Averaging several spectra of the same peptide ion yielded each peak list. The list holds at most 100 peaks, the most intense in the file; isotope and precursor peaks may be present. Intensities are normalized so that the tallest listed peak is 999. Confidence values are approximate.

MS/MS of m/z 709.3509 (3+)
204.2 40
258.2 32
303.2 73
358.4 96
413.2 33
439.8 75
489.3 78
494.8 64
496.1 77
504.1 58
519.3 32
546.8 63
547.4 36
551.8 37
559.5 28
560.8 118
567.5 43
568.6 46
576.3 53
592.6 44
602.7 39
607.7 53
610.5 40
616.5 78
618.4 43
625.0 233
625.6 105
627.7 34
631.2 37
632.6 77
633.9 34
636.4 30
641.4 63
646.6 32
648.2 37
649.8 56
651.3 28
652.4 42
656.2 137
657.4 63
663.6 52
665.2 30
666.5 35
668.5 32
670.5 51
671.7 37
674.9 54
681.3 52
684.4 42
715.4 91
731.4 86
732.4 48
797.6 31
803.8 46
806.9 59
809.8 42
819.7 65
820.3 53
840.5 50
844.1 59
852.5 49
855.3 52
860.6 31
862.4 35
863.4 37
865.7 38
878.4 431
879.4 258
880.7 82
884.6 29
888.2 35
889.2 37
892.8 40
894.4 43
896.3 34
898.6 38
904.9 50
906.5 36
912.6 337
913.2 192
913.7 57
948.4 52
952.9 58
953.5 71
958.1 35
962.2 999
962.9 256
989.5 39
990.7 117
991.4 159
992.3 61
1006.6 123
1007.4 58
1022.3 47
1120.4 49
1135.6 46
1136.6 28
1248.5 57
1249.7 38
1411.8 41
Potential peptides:
1. FHAFEVFLEQYPEWVGK: secure, 99%
Modified residues: none | Cleavages seen: 9 of 16 | Protein: Alpha,alpha-trehalose-phosphate synthase [UDP-forming] (tps1, P40387) | Location: 305-321 | Species: Schizosaccharomyces pombe
Ions assigned:
m/z 204.2: y2+ +GK
m/z 303.2: y3+ +V
m/z 489.3: y4+ +W
m/z 618.4: y5+ +E
m/z 715.4: y6+ +P
m/z 358.4: y6++
m/z 1006.6: y8+ +QY
m/z 1135.6: y9+ +E
m/z 731.4: b6+
m/z 991.4: b8+ +FL
m/z 560.8: b9++ +E
m/z 1411.8: b11+ +QY
m/z 912.6: b14++ +PEW
m/z 962.2: b15++ +V
m/z 990.7: b16++ +G
m/z 625.0: y10++ or b10++
m/z 878.4: b7+ or y7+
m/z 732.4: b6+ iso1
m/z 992.3: b8+ iso1
m/z 1007.4: y8+ iso1
m/z 1136.6: y9+ iso1

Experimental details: Taxonomy: Schizosaccharomyces pombe. The peptide ions were fragmented by CID. Fragment masses are of low resolution, good to about 0.5 m/z.